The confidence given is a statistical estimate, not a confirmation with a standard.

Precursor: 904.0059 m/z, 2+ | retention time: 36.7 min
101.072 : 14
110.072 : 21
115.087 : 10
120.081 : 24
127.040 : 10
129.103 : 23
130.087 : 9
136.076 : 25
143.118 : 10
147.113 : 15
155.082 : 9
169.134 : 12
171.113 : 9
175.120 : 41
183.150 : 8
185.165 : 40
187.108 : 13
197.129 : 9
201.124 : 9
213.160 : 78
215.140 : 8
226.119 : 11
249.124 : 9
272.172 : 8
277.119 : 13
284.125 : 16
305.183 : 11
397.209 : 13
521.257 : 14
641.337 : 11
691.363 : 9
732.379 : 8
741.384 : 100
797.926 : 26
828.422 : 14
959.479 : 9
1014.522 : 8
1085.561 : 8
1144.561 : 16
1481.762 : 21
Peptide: LVLPGELAK[+58.0055]HAVSEGTK (leaning)
Observed mass: 1805.997 Da
Marked peaks: y1 (147.113) | y3 (305.183) | y5 (521.257) | y7 (691.363) | y8 (828.422) | y9 (1014.522) | y10 (1085.561) | y14 (1481.762) | y14^2 (741.384) | y15^2 (797.926) | b2 (213.160) | y1-18 (129.103) | y1-17 (130.087) | y14-18^2 (732.379) | a2 (185.165) | internal AV-28 (143.118) | internal PG (155.082) | internal AV (171.113) | internal VS (187.108) | internal PGE (284.125) | internal LPGE (397.209) | imm H (110.072)

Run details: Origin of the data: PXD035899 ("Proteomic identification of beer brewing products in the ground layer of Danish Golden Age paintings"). Sample conditions: material: painting ground layer (canvas). The peptides result from digestion with trypsin. Instrument: Q Exactive HF, HCD.